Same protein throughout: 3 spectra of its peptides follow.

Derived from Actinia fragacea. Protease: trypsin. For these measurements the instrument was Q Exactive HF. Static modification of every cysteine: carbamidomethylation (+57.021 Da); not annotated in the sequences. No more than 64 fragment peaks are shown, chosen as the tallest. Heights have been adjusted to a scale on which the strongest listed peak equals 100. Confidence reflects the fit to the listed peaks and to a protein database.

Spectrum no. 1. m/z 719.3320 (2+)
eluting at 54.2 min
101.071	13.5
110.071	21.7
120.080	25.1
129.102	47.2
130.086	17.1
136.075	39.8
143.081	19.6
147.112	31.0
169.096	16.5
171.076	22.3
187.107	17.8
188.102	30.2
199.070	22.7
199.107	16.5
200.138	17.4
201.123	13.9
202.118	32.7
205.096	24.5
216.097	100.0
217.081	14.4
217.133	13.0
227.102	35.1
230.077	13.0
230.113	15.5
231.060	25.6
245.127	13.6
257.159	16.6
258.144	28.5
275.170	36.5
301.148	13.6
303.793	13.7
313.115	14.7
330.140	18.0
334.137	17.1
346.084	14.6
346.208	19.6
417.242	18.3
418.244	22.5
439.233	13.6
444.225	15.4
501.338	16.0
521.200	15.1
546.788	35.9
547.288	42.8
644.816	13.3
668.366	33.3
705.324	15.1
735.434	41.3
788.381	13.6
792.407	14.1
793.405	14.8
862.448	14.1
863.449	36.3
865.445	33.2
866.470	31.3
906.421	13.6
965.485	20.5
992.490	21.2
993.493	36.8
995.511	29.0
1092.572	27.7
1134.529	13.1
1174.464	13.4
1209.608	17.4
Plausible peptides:
1) DDDPEMYALIQK (near certain, 99%)
Fragment annotation: immonium Q = 101.071, y(1)-18 = 129.102, y(1)-17 = 130.086, immonium Y = 136.075, y(1) = 147.112, b(2) = 231.060, y(2)-18 = 257.159, y(2)-17 = 258.144, y(2) = 275.170, b(3) = 346.084, y(4) = 501.338, internal-PEMY = 521.200, y(9)(2+) = 546.788, y(9)(2+) isotope = 547.288, internal-PEMYAL = 705.324, y(6) = 735.434, y(7) = 866.470, y(8) = 995.511, y(9) = 1092.572

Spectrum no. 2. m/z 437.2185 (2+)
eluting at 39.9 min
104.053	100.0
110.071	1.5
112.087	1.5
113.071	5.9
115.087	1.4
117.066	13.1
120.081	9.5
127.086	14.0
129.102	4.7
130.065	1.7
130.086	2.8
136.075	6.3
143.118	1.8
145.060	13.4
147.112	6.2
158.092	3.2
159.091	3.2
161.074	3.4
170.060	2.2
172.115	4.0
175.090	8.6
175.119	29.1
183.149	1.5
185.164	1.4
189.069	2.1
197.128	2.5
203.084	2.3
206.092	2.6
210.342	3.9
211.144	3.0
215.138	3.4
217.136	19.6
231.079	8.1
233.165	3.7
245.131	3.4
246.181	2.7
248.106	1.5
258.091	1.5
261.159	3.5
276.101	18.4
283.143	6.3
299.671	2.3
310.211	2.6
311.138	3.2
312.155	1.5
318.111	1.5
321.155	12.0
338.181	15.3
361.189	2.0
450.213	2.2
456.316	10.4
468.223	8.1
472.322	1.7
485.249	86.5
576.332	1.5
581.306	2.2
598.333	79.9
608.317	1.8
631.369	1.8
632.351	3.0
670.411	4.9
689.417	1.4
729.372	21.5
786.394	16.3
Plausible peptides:
1) SGMIFYR (near certain, 99%)
Fragment annotation: immonium M = 104.053, immonium R-17 = 112.087, a(2) = 117.066, immonium F = 120.081, immonium Y = 136.075, b(2) = 145.060, y(1)-17 = 158.092, internal-GM-28 = 161.074, y(1) = 175.119, internal-GM = 189.069, internal-MI-28 = 217.136, internal-IF-28 = 233.165, internal-MI = 245.131, a(3) = 248.106, b(3)-18 = 258.091, internal-IF = 261.159, b(3) = 276.101, internal-FY-28 = 283.143, y(4)(2+) = 299.671, internal-FY = 311.138, y(2)-17 = 321.155, y(2) = 338.181, y(3)-17 = 468.223, y(3) = 485.249, y(4)-17 = 581.306, y(4) = 598.333, y(5) = 729.372, y(6) = 786.394

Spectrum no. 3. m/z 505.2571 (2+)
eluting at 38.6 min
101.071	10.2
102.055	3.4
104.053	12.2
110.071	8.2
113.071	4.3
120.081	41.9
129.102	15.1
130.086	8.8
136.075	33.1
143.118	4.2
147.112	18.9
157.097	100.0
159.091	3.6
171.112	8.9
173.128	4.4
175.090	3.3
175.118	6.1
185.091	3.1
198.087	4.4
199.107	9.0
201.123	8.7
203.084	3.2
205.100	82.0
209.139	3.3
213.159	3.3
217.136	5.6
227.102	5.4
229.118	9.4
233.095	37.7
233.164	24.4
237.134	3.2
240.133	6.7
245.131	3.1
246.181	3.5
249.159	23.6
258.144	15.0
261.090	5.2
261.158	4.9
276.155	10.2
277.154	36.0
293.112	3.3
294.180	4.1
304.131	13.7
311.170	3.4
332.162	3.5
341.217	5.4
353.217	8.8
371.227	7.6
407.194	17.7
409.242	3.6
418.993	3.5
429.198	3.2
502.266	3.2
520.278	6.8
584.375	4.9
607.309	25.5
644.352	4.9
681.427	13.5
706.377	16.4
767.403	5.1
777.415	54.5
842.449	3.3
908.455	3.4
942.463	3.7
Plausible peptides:
1) TMAVSLMEK (near certain, 99%)
Fragment annotation: immonium E = 102.055, immonium M = 104.053, y(1)-18 = 129.102, y(1)-17 = 130.086, y(1) = 147.112, a(2) = 205.100, b(2) = 233.095, y(2)-18 = 258.144, y(2) = 276.155, b(3) = 304.131, internal-SLM = 332.162, internal-AVSL = 371.227, y(3) = 407.194, y(4)-18 = 502.266, y(4) = 520.278, y(5) = 607.309, y(6) = 706.377, y(7) = 777.415, y(8) = 908.455

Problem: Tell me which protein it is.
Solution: Serine hydroxymethyltransferase (LOC116295461, A0A6P8HUZ8, Actinia tenebrosa).

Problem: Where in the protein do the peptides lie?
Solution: DDDPEMYALIQK (41-52), SGMIFYR (277-283), TMAVSLMEK (350-358).

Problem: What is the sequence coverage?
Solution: Sequence coverage: 28/495 residues, 6%.